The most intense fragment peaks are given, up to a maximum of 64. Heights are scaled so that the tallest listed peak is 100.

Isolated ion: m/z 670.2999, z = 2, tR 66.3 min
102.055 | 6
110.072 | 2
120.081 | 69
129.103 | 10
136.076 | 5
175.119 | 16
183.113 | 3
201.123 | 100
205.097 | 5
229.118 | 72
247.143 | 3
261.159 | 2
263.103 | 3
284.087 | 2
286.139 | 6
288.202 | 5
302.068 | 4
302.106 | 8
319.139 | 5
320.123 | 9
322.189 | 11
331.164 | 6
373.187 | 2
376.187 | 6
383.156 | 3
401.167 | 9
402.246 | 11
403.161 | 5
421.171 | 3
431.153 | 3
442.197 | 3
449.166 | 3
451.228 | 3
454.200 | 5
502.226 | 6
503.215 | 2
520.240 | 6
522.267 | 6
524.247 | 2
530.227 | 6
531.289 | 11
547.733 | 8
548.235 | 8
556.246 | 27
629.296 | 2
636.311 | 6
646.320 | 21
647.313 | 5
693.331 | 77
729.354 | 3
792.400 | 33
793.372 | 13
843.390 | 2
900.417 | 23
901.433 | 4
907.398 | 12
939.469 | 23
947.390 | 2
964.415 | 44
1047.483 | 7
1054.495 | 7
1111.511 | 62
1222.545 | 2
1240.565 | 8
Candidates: {"DLFGNM[Oxidation]DENIR": "99%"}
Explained intensity: 56%
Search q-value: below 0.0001
Precursor neutral mass: 1338.585 Da
Interpreted peaks:
ion	m/z
immonium E	102.055
immonium F	120.081
y1	175.119
a2	201.123
int FG	205.097
b2	229.118
int LF	261.159
y2	288.202
int FGN	319.139
b3	376.187
y3	402.246
y7++	454.200
y9-CH4SO++	524.247
b5-NH3	530.227
y4	531.289
y9-NH3++	547.733
y9++	556.246
y5-NH3	629.296
y5	646.320
y6-CH4SO	729.354
y8-CH4SO	900.417
y7	907.398
y8-NH3	947.390
y8	964.415
y9-CH4SO	1047.483
Probable co-eluting peptide: VEGDFVGNAEFR/2 at m/z 670.32, with b3 286.139, y2 322.189, b4 401.167, y3 451.228, y4 522.267, b5 548.235, y5 636.311, y6 693.331, y7 792.400, y8 939.469, y9 1054.495, y10 1111.511, y11 1240.565

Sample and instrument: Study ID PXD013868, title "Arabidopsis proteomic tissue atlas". organism=Arabidopsis thaliana. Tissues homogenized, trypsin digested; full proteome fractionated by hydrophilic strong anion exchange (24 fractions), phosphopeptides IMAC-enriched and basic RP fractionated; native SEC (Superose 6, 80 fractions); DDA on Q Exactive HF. Recorded for this sample: strain: Columbia-0; genotype: wild type. Protease: trypsin. Instrument: Q Exactive HF, HCD.